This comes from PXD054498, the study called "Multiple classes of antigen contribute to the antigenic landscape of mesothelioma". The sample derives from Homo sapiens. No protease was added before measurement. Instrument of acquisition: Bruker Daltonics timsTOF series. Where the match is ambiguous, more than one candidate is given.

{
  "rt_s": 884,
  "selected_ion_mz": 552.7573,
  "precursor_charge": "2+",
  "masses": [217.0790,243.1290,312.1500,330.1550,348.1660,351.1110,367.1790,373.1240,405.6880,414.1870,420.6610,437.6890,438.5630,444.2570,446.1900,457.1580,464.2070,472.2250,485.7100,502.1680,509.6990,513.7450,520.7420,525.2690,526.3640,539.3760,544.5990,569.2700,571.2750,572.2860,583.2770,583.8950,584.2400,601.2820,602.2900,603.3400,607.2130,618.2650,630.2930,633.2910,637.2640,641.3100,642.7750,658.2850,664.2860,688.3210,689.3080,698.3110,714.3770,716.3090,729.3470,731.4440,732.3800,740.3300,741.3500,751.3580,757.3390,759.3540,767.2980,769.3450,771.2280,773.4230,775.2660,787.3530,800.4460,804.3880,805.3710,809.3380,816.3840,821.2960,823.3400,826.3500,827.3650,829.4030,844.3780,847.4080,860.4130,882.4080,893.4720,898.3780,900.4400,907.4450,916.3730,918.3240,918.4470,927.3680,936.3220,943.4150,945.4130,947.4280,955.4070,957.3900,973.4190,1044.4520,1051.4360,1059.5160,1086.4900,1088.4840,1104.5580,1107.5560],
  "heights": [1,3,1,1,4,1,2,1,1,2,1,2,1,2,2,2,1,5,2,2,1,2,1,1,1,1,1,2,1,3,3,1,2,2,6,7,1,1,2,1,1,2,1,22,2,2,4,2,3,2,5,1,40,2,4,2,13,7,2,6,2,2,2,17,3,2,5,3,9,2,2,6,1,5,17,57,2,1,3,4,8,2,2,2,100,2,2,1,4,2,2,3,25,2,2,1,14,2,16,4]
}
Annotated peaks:
y3 +SEL: 348.1660
y5 +RV: 603.3400
y6 +E: 732.3800
y7 +D: 847.4080
y8 +A: 918.4470
b4: 373.1240
b5 +E: 502.1680
b6 +R: 658.2850
b7 +V: 757.3390
b8 +S: 844.3780
b9 +E: 973.4190
y2-H2O: 243.1290
y3-H2O: 330.1550
y6-H2O: 714.3770
y7-H2O: 829.4030
y8-H2O: 900.4400
b7-NH3: 740.3300
b8-H2O: 826.3500
b8-NH3: 827.3650
b8-NH3++: 414.1870
b9-H2O: 955.4070
a7: 729.3470
a8: 816.3840
a9: 945.4130
int. SE: 217.0790
Best match: GEADERVSEL
Estimated confidence: 0.98
Lower-ranked matches: none
Theoretical neutral mass: 1103.5095 Da | Precursor mass error: -8.5 ppm | Intensity explained: 62% | Bond coverage: 8 of 9 | Protein match: MORF4 family-associated protein 1-like 1 (MRFAP1L1, Q96HT8) | Organism: Homo sapiens | Neutral mass: 1103.500 Da | Stretches of unproven order: G1-E2